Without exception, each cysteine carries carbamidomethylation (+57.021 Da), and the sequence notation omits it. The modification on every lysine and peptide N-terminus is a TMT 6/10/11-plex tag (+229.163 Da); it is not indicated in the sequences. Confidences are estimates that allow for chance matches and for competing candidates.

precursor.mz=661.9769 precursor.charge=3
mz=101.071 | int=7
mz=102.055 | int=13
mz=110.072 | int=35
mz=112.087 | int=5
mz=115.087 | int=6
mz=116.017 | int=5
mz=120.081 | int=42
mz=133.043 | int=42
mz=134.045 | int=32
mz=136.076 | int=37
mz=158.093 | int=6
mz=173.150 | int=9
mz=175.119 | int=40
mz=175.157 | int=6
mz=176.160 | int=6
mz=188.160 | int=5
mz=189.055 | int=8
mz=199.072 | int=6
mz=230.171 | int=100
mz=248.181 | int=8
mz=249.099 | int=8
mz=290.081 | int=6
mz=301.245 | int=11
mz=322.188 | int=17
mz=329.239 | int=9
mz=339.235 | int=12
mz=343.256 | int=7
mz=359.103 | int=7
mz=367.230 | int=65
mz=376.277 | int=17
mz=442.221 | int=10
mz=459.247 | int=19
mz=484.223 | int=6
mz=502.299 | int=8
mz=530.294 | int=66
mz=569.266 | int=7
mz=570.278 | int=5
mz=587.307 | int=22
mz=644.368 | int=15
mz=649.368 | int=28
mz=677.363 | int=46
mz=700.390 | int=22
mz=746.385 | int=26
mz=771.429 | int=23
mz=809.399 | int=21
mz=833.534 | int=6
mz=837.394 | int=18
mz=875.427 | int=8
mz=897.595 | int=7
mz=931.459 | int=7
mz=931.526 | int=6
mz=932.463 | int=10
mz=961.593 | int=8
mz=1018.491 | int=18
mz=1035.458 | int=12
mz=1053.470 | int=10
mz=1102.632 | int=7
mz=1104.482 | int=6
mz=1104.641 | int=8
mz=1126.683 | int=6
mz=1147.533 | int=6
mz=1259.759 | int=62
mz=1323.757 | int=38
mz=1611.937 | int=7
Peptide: HYFCESCALQHFR (near certain, 99%)
Modifications: only the fixed ones
Intensity explained: 67%
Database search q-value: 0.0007
From protein: E3 ubiquitin-protein ligase RNF113A (RNF113A, O15541)
Location: 279-291
Precursor neutral mass: 1982.909 Da
Residues the ladder does not order: none
Peak annotations: 101.07 = imm(Q), 102.06 = imm(E), 110.07 = imm(H), 112.09 = imm(R-NH3), 120.08 = imm(F), 133.04 = imm(C(cam)), 136.08 = imm(Y), 158.09 = y1-NH3, 175.12 = y1, 230.17 = whole tag, 290.08 = int CE, 322.19 = y2, 339.24 = a1, 367.23 = b1, 442.22 = y3-NH3, 459.25 = y3, 502.30 = a2, 530.29 = b2, 570.28 = y4-NH3, 587.31 = y4, 649.37 = a3, 677.36 = b3, 700.39 = y5, 771.43 = y6, 809.40 = a4, 837.39 = b4, 931.46 = y7, 1018.49 = y8, 1035.46 = b6-H2O, 1053.47 = b6, 1147.53 = y9

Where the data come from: The sample analysed here came from Homo sapiens. Experimental condition: strain: iPSC line with NKX2-1 GFP and SFTPC tdTomato reporters; material: iPSC-derived alveolar epithelial type 2 cells; genotype: doxycycline-inducible KRAS G12D in AAVS1; extract: whole proteome; tmt mix: doxycycline vs vehicle. Proteins were cut into peptides with trypsin. Instrument for these spectra: Q Exactive HF-X. The peak lists were processed by MaxQuant, which moves fragments of known charge to their 1+ m/z.